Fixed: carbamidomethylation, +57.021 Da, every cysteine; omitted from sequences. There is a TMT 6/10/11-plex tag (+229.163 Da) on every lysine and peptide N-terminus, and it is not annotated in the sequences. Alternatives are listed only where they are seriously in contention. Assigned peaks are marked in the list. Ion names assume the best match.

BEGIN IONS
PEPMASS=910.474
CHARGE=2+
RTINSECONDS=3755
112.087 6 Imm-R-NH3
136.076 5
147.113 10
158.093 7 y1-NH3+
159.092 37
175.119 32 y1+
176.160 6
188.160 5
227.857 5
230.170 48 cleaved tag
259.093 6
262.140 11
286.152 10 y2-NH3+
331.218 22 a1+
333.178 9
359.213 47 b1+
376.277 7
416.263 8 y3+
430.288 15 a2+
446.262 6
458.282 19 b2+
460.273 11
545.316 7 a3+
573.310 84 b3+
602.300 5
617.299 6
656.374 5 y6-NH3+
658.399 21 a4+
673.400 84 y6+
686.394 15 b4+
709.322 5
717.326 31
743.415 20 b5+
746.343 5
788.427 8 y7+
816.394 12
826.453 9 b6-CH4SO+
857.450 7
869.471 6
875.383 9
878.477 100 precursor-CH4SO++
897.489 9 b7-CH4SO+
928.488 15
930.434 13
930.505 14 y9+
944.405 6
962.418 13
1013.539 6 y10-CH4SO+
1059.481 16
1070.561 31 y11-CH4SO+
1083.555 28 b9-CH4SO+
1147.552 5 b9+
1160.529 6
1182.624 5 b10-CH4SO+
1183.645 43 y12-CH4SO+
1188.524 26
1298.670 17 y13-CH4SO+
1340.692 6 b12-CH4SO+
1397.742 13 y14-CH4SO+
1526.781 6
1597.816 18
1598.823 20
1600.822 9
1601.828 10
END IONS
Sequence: EVDIGM(ox)AADVGTLQR
Estimated confidence: 99%
Modifications: oxidation on M6
Molecular formula: C73[13C]4H131N20[15N]O27S
Calculated monoisotopic mass: 1818.9349 Da
Taxon: Drosophila melanogaster
Precursor neutral mass: 1818.933 Da

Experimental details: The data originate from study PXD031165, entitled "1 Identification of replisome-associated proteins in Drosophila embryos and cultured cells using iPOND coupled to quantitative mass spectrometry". Sampled organism(s): Drosophila melanogaster. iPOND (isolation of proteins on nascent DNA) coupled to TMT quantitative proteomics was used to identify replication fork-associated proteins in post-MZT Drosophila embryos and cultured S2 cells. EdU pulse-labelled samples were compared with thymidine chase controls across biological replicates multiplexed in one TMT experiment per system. Sample details: extract: iPOND streptavidin pull-down of EdU-labelled nascent chromatin; multiplexed conditions: EdU pulse and thymidine chase replicates. Protease for the digest: trypsin. Ions fragmented via HCD.